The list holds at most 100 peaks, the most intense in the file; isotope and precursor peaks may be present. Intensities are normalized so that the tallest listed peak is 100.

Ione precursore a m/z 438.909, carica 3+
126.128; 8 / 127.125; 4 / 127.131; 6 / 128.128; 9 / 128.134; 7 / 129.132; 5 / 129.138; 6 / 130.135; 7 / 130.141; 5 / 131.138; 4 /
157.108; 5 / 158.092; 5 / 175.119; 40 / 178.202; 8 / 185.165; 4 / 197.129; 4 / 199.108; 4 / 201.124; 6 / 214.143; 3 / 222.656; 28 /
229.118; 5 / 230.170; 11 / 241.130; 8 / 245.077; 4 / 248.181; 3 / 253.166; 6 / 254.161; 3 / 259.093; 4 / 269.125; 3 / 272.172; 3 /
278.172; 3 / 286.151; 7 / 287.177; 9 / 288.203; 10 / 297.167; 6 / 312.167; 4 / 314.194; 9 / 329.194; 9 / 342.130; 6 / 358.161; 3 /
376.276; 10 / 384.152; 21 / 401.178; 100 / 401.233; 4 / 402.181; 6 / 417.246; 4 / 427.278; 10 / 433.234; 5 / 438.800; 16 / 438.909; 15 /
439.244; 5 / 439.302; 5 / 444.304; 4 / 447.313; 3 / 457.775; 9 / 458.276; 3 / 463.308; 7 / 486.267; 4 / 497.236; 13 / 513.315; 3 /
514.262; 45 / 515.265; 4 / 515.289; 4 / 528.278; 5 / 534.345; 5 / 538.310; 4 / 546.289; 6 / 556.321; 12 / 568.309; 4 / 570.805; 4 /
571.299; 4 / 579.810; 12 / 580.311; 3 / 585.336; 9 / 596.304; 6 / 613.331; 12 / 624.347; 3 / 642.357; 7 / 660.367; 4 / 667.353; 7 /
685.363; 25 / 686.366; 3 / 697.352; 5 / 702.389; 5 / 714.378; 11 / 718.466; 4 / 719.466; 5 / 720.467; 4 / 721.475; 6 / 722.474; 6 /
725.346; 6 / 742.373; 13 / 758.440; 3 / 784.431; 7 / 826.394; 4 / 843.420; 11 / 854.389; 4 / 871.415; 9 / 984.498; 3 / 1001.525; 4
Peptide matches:
1. REDLVEEIRR | 0.99
Modified residues: none
Elemental formula: C54H95N19O19
Explained intensity: 74%
Neutral mass: 1313.705 Da
Residues whose order the peaks leave open: none
Interpreted peaks: b3 (401.178) | b4 (514.262) | y1 (175.119) | y3^2 (222.656) | y5-NH3 (685.363) | b3-NH3 (384.152) | prec^3 (438.909) | b4-NH3 (497.236) | b6 (742.373) | b5 (613.331) | y4-NH3 (556.321) | y9^2 (579.810) | a7 (843.420) | a6 (714.378) | y3-NH3 (427.278) | reporter ion (128.128) | y7^2 (457.775) | y2-NH3 (314.194) | a5 (585.336) | b7 (871.415) | y4^2 (287.177) | reporter ion (126.128) | b2 (286.151) | reporter ion (128.134) | reporter ion (130.135) | y6-NH3 (784.431) | b3 iso1 (402.181) | reporter ion (129.138) | b6-NH3 (725.346) | reporter ion (127.131) | int(DL-CO) (201.124) | b5-NH3 (596.304) | y1-NH3 (158.092) | reporter ion (130.141) | reporter ion (129.132) | y1-H2O (157.108) | prec-NH3^3 (433.234) | y5 (702.389) | int(EEIR) (528.278) | int(DL) (229.118) | prec^3 iso1 (439.244) | int(EE) (259.093) | b4 iso1 (515.265) | b7-NH3 (854.389) | reporter ion (131.138) | y3 (444.304) | y6^2 (401.233) | int(ED) (245.077) | reporter ion (127.125) | y9-NH3^2 (571.299) | a4 (486.267) | y8^2 (515.289) | b9^2 (570.805) | y9^2 iso1 (580.311) | int(EDL) (358.161) | y3-NH3^2 (214.143) | b8 (984.498) | b2-NH3 (269.125) | y4-H2O^2 (278.172) | y7^2 iso1 (458.276) | y5-NH3 iso1 (686.366)

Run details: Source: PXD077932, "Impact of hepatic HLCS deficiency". Origin (species): Mus musculus. Sample details: run type: fraction series; material: liver; genotype: Hlcs floxed; time: 24 h fasted; tmt mix: eGFP-injected control and iCre-injected Hlcs liver knockout; fraction: 10. Enzymatic digestion was performed using trypsin. Fragmentation by HCD; spectra measured on Orbitrap Fusion Lumos.